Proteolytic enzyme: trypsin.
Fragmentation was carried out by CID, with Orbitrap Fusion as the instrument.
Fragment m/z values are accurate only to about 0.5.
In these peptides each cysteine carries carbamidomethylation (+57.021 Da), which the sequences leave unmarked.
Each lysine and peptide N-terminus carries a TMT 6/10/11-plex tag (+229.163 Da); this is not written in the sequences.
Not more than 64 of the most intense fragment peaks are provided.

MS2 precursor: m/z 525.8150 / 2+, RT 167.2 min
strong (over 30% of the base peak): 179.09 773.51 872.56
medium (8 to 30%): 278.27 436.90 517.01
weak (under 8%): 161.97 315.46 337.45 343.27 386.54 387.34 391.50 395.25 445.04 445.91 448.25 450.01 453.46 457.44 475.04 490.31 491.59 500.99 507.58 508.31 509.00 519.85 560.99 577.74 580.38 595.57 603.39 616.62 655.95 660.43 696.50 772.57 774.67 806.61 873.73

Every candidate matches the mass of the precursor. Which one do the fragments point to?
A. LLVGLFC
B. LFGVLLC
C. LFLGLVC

C, that is, LFLGLVC. Looking at matched b and y ions, we get 4 for A, 5 for B and 11 for C.

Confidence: almost certain, 99%
Marked peaks:
179.09  y1
278.27  y2
448.25  y4
490.31  b2
603.39  b3
660.43  b4
773.51  b5
872.56  b6
161.97  y1-17
517.01  precursor-18(2+)
774.67  b5 13C
873.73  b6 13C